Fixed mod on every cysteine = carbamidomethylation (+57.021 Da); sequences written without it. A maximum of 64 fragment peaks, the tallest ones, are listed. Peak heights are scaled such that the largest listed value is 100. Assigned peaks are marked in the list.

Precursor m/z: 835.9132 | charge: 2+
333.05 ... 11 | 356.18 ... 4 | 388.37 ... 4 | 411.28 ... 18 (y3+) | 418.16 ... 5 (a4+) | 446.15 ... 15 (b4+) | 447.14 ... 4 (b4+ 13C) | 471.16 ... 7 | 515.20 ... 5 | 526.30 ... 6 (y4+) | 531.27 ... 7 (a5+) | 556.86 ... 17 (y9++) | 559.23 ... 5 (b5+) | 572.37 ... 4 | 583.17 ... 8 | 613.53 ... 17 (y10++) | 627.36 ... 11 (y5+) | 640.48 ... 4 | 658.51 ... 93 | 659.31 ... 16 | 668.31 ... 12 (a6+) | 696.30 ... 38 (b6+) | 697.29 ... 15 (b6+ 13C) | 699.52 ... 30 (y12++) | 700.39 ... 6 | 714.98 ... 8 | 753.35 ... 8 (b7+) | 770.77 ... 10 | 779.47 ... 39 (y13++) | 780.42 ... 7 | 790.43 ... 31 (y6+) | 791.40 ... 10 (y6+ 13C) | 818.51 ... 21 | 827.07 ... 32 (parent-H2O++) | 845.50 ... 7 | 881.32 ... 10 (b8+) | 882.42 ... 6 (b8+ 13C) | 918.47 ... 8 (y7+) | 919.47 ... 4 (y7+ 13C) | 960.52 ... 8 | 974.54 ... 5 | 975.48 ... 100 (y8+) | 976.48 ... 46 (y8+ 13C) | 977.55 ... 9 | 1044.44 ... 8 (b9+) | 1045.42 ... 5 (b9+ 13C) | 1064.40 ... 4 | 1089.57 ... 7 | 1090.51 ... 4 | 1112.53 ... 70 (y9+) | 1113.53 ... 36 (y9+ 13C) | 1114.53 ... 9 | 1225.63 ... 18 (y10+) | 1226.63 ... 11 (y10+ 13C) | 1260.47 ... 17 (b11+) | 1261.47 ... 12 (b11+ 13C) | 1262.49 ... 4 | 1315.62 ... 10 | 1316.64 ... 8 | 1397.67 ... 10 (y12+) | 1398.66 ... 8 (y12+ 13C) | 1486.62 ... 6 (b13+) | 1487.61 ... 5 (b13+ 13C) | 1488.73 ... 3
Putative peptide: ICGDIHGQYTDLLR(+10)
Estimated confidence: almost certain
Could also be: nothing close
Modifications: a heavy SILAC label on R14
Formula: C65[13C]6H113N17[15N]4O23S
Calculated monoisotopic mass: 1669.8122 Da
Error: -0.2 ppm
From protein: Serine/threonine-protein phosphatase PP1-beta catalytic subunit (PPP1CB, P62140)
Species: Homo sapiens
Stretches of unproven order: G3-D4

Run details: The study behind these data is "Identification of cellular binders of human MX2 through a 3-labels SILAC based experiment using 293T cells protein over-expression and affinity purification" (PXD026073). The biological source of the sample is Homo sapiens. Proteolytic enzyme: trypsin. Tandem mass spectra were obtained on LTQ Orbitrap Velos. Fragments were measured at unit resolution, so match them within 0.5 m/z.